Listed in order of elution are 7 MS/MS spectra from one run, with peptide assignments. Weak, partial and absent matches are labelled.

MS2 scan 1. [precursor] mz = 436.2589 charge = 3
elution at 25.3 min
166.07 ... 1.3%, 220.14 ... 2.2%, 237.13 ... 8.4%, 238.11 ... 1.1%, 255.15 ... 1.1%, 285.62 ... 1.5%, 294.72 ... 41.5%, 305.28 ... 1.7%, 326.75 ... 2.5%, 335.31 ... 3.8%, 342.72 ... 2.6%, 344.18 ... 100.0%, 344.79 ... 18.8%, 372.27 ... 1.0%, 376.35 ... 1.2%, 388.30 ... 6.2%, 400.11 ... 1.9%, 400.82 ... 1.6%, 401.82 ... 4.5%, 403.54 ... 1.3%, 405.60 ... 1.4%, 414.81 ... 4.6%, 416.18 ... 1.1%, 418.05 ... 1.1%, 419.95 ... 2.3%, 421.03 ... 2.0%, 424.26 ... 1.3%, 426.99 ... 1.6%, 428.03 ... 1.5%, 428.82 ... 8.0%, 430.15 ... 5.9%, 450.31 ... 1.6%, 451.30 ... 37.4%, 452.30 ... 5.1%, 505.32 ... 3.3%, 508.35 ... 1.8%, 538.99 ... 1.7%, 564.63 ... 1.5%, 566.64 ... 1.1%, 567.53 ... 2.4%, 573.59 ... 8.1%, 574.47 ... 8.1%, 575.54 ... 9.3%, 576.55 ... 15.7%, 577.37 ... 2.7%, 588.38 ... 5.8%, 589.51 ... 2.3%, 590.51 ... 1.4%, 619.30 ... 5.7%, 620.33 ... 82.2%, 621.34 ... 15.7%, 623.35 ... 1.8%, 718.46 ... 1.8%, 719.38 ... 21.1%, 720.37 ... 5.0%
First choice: unknown

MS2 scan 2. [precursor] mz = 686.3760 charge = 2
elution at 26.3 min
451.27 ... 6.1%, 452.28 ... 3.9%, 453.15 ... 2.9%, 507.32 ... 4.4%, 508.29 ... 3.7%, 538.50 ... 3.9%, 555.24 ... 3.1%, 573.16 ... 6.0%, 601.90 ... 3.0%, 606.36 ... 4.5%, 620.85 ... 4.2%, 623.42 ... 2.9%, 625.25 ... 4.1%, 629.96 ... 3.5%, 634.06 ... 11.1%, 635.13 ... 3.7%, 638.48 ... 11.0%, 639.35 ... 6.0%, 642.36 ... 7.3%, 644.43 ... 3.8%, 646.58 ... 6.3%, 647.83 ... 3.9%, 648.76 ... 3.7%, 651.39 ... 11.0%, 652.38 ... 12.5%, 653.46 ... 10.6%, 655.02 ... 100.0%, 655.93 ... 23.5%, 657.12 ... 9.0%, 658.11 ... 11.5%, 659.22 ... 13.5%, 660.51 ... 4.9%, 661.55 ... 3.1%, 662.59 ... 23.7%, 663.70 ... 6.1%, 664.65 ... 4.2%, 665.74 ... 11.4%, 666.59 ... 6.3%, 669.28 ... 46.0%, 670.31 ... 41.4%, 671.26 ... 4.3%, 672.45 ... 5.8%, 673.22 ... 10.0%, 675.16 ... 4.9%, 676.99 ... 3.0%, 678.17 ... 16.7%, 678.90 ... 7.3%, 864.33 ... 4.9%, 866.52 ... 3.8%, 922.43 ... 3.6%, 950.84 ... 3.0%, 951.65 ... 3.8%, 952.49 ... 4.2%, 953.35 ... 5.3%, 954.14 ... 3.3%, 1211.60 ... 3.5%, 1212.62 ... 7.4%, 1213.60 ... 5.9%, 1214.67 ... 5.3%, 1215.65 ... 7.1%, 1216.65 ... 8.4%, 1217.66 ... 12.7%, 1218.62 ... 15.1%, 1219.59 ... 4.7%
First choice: unassigned

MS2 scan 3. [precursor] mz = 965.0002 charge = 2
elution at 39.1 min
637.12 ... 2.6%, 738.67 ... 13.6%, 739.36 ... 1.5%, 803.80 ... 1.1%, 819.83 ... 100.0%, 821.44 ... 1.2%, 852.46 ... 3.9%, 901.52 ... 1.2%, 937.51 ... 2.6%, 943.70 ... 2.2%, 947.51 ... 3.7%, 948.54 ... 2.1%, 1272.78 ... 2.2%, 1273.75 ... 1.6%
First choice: no peptide assigned

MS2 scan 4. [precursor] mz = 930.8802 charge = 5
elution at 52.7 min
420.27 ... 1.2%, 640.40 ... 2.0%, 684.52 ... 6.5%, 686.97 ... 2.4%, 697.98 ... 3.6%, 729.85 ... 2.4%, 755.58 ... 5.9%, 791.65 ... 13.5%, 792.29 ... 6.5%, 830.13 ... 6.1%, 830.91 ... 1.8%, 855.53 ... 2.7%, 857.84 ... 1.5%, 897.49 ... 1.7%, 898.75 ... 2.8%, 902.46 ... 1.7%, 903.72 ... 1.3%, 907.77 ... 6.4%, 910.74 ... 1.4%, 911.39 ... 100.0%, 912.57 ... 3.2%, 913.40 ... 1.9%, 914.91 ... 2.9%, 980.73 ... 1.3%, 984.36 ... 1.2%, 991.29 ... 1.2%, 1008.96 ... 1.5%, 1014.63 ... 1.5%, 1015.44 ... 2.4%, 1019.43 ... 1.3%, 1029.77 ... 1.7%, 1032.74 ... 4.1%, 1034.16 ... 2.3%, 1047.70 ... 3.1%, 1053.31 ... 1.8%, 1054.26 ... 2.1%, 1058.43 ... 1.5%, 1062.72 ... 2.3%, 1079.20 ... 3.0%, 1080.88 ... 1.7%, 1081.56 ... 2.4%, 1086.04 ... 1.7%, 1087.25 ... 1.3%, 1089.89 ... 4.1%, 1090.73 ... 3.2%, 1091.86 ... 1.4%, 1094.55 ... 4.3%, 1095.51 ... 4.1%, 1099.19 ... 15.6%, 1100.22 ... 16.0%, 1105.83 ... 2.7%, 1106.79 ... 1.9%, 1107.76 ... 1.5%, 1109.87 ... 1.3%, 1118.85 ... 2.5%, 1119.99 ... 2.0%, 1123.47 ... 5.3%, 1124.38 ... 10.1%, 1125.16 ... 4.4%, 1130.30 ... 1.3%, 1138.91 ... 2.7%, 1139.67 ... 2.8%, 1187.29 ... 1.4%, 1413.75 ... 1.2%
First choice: no reliable match

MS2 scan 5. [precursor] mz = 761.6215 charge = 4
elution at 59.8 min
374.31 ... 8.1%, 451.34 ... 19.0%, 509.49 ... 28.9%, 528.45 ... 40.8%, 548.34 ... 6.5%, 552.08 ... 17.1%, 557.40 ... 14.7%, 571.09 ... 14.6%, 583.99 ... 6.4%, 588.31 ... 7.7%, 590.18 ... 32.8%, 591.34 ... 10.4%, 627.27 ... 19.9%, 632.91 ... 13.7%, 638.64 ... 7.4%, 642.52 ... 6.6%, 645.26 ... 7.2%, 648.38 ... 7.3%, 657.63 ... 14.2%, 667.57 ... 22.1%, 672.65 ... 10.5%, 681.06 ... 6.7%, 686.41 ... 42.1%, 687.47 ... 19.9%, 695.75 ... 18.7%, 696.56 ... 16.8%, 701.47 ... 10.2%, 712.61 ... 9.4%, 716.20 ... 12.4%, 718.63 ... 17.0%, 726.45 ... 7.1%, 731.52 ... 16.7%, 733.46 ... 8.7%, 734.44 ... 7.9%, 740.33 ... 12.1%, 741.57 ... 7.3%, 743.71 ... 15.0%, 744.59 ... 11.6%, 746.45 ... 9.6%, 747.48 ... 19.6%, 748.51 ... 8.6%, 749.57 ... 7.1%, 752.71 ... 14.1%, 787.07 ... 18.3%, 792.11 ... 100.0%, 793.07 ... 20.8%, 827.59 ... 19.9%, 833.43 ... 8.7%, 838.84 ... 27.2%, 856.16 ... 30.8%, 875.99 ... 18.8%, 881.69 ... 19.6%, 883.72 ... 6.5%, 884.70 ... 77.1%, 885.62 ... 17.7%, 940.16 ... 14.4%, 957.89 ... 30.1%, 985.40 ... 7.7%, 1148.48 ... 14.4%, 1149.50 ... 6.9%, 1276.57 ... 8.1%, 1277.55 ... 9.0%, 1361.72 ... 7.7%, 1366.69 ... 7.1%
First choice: (ac)-MDLQRPDSYQGGAGPDFNDHVLHK(tmtpro)
Est. probability: 0.99
Matched intensity: 56%; Bonds covered: 14 of 23
Fragment matches: y1 at 451.34, y2 at 588.31, y3 at 701.47, y8^2 at 657.63, y11^2 at 792.11, y12^2 at 827.59, y12^3 at 552.08, y13^2 at 856.16, y13^3 at 571.09, y14^2 at 884.70, y14^3 at 590.18, y15^3 at 632.91, y17^3 at 716.20, y19^3 at 787.07, y21^3 at 881.69, y23^3 at 957.89, b5 at 686.41, b8 at 985.40, b9 at 1148.48, b10 at 1276.57, b10^2 at 638.64, b11^2 at 667.57, b12^2 at 695.75, b13^2 at 731.52, a3 at 374.31, b5 M+1 at 687.47, b9 M+1 at 1149.50

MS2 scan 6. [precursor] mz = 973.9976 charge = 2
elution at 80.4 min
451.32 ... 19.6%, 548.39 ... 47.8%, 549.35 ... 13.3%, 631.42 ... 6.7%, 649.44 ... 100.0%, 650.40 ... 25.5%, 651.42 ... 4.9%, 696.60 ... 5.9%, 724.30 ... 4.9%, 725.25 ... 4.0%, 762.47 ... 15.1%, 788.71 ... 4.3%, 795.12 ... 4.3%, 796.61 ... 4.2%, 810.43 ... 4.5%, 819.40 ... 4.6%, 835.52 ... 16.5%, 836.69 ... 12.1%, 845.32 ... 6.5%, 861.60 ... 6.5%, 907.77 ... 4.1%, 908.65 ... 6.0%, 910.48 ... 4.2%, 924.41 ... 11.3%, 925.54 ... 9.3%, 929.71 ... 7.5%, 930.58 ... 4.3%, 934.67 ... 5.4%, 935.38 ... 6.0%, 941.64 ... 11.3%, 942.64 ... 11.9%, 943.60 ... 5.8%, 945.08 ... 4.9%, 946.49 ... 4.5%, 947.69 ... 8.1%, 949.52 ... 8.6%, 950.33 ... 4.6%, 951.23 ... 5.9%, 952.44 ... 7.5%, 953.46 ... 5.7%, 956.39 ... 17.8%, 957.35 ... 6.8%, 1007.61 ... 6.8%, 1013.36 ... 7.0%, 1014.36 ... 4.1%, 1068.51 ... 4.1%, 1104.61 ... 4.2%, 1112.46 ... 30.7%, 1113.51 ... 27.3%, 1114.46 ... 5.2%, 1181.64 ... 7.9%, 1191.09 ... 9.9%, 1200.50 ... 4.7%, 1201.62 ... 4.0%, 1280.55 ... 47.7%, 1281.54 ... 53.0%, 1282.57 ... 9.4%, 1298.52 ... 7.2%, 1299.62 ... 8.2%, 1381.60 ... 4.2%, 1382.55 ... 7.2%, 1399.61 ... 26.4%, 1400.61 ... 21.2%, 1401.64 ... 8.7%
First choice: none found

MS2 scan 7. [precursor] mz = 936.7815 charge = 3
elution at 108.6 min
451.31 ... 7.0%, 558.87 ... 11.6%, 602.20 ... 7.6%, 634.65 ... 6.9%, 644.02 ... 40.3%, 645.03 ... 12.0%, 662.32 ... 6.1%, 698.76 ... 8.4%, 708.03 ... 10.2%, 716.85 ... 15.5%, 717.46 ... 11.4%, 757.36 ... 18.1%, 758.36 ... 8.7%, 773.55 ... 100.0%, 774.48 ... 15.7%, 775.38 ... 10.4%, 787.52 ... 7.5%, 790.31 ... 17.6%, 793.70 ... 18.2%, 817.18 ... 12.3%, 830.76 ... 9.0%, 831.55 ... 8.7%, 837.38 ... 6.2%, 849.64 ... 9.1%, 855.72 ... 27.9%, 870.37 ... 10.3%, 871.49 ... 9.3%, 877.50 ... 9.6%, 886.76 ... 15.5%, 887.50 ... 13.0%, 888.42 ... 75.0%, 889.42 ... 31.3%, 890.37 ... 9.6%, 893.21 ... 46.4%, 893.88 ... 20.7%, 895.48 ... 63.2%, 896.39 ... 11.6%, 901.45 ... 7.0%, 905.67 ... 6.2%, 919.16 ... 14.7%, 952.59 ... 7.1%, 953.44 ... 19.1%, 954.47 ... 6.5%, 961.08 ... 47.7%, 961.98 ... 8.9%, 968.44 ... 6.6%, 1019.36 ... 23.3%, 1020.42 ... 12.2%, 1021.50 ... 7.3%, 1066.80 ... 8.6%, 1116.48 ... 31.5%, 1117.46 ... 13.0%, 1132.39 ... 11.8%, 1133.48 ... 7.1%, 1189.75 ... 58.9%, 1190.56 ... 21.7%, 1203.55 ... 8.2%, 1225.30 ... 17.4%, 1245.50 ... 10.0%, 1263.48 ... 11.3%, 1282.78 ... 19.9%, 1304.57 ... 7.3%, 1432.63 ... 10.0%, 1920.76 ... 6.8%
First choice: (tmtpro)-DIEQYYSTQIDEMPM(ox)NVADLI
Est. probability: 0.98
Matched intensity: 57%; Bonds covered: 14 of 20
Fragment matches: y8 at 888.42, y9 at 1019.36, y11 at 1263.48, b3 at 662.32, b4 at 790.31, b5 at 953.44, b6 at 1116.48, b6^2 at 558.87, b7 at 1203.55, b7^2 at 602.20, b8 at 1304.57, b9 at 1432.63, b9^2 at 716.85, b10^2 at 773.55, b11^2 at 830.76, b12^2 at 895.48, b13 at 1920.76, b13^2 at 961.08, b17^2 at 1189.75, b18^2 at 1225.30, b19^2 at 1282.78, y8-18 at 870.37, y11-18 at 1245.50, y8 M+1 at 889.42, b5 M+1 at 954.47, y9 M+1 at 1020.42, b6 M+1 at 1117.46

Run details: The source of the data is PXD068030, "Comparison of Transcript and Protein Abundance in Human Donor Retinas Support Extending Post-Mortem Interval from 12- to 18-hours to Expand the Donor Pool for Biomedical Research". The analysed material came from Homo sapiens. Sample details: material: retina (macular punch inferior to fovea); mixed in multiplex: post-mortem interval 12 h and 18 h, 7 donors; fraction: high pH fraction 21% acetonitrile. Enzyme used for proteolysis: trypsin. Fragment spectra were generated by CID and measured on Orbitrap Eclipse. Low-resolution MS/MS; allow 0.5 m/z on fragment masses.